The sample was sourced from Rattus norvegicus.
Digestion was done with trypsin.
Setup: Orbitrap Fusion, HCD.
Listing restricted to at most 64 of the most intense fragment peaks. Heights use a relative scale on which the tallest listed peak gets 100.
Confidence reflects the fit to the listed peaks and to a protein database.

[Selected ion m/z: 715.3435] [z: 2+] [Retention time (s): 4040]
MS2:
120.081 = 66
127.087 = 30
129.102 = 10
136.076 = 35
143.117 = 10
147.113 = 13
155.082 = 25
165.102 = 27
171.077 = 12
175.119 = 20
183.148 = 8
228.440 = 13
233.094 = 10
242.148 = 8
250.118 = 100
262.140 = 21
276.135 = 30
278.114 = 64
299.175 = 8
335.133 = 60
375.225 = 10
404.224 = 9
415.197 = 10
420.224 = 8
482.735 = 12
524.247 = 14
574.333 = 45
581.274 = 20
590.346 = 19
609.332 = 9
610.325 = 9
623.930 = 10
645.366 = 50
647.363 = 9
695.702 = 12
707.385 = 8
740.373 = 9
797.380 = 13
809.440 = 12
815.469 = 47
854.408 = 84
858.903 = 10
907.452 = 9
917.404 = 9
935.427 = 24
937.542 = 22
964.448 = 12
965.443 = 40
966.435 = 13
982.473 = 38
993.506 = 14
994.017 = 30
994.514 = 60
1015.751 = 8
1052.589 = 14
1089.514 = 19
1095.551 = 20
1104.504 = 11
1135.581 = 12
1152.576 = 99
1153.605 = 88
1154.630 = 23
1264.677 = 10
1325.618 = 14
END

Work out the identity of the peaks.
147.113 is y(1) | 262.140 is y(2) | 375.225 is y(3) | 609.332 is y(5) | 740.373 is y(6) | 797.380 is y(7) | 854.408 is y(8) | 982.473 is y(9) | 1095.551 is y(10) | 1152.576 is y(11) | 278.114 is b(2) | 335.133 is b(3) | 129.102 is y(1)-H2O | 964.448 is y(9)-H2O | 965.443 is y(9)-NH3 | 482.735 is y(9)-H2O++ | 250.118 is a(2) | 120.081 is immonium F | 136.076 is immonium Y

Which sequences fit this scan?
* NYGLQGGMSFLDK (confident, 99%)

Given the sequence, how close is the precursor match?
Calc. m/z 715.3427, error +1.2 ppm.

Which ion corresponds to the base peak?
Peak m/z 250.118 -> a(2): the first 2 residues (NY), charge 1+, minus CO.